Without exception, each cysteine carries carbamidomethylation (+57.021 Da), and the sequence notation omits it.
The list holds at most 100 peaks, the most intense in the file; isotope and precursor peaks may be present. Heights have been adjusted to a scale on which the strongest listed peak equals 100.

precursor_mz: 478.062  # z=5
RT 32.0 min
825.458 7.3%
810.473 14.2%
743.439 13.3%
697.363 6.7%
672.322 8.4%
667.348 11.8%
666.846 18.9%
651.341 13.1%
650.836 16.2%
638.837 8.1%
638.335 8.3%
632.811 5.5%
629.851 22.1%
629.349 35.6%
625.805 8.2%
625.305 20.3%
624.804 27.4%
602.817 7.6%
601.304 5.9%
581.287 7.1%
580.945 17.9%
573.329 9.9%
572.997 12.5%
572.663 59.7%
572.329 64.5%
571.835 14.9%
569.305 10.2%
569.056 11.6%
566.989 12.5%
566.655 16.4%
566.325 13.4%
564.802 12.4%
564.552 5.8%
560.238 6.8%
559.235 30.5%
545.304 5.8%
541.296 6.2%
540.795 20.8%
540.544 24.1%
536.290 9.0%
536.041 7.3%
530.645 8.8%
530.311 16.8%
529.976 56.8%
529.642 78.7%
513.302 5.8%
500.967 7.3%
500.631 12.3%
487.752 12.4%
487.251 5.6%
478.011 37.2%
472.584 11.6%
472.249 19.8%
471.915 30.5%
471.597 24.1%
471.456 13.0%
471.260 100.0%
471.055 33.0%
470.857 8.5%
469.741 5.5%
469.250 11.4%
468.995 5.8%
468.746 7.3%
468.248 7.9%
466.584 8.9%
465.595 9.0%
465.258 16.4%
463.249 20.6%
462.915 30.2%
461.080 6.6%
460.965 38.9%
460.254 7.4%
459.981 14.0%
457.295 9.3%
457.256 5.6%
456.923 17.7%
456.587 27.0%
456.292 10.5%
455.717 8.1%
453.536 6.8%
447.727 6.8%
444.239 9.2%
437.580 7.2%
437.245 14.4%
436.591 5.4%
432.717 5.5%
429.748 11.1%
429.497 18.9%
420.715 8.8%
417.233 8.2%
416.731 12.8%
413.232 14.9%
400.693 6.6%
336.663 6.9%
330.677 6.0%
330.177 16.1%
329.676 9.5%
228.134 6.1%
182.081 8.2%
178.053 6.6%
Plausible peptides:
  INSDEIQSAVRPAKSAGPKHAPL [0.90]
Formula: C103H172N32O33
Bond coverage: 6 of 22
Measured neutral mass: 2385.274 Da
Order not fixed by the main ion series: I1-N2, S3-E5, A9-K19, H20-L23
Peak annotations: 228.13 b2 | 437.25 y4 | 500.63 y15+++ | 500.97 y15+++ isotope | 529.64 y16+++ | 529.98 y16+++ isotope | 530.31 y16+++ 2nd isotope | 530.65 y16+++ 3rd isotope | 559.24 b5 | 560.24 b5 isotope | 572.33 y17+++ | 572.66 y17+++ isotope | 573.00 y17+++ 2nd isotope | 573.33 y17+++ 3rd isotope | 672.32 b6

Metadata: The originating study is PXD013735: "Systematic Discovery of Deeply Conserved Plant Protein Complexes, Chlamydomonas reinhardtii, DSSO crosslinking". Biological source: Chlamydomonas reinhardtii. Sample conditions: run type: fraction series; strain: UTEX 90; material: whole-cell native extract; treatment: DSSO crosslinking (0.5 mM, 1 hour); extract: size exclusion chromatography fraction of native extract; fraction: SEC fraction 15. The digestion used chymotrypsin. Instrument: Orbitrap Fusion Lumos, CID.